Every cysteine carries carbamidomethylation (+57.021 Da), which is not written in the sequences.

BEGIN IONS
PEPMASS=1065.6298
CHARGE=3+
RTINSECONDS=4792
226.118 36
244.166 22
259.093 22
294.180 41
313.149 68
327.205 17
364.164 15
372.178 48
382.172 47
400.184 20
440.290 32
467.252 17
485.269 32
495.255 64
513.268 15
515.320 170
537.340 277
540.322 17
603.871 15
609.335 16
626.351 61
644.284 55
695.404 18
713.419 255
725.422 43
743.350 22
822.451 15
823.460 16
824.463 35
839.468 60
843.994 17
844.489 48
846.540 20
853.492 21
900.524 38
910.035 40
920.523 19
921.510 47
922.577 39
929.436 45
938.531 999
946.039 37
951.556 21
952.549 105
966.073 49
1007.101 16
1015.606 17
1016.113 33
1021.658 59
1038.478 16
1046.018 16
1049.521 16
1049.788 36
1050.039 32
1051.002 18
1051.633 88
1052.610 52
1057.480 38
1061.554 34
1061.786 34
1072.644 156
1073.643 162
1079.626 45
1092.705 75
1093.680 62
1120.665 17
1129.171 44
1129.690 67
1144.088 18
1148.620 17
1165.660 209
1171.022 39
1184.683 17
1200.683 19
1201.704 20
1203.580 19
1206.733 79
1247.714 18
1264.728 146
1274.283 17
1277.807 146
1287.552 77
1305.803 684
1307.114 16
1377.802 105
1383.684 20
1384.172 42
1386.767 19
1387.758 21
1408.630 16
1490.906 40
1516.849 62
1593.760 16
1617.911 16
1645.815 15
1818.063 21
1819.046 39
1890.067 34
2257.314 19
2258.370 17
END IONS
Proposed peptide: IIQQGLIRVANVPNTSLLVNIPQPTPASLK - 0.99
Monoisotopic mass: 3193.8551 Da
Matched intensity: 65%
Cleavages seen: 15 of 29
Source protein: Transcriptional repressor p66-alpha (GATAD2A, Q86YP4)
Residues: 286-315
Species: Homo sapiens
Precursor neutral mass: 3193.868 Da
Fragment annotation:
internal PQ 226.118
internal PNT 313.149
internal LVN 327.205
internal PNTS 400.184
internal LLVN 440.290
internal PNTSL 513.268
y5 515.320
b5 540.322
b11++ 603.871
internal PNTSLL 626.351
y7-H2O 695.404
y7 713.419
y8-H2O 823.460
y8-NH3 824.463
b16-H2O++ 843.994
b16-NH3++ 844.489
b17-H2O++ 900.524
y9-H2O 920.523
y9-NH3 921.510
b8 922.577
y9 938.531
b18++ 966.073
b19-NH3++ 1007.101
b19++ 1015.606
b19++ isotope 1016.113
b9 1021.658
y10 1051.633
b20++ 1072.644
b10 1092.705
b21-NH3++ 1120.665
b21++ 1129.171
y11-NH3 1148.620
y11 1165.660
b11 1206.733
y12-NH3 1247.714
y12 1264.728
a12 1277.807
b12 1305.803
y13 1377.802
y14 1490.906
b15 1617.911
b17 1818.063
y18 1890.067
b21 2257.314

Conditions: Sample organism: Homo sapiens. Sample conditions: strain: U2OS; treatment: hydroxyurea; time: 24 h; extract: His10-SUMO-2 conjugate purification (denaturing). Peptides were generated by digestion with trypsin. Precursor fragmentation: HCD.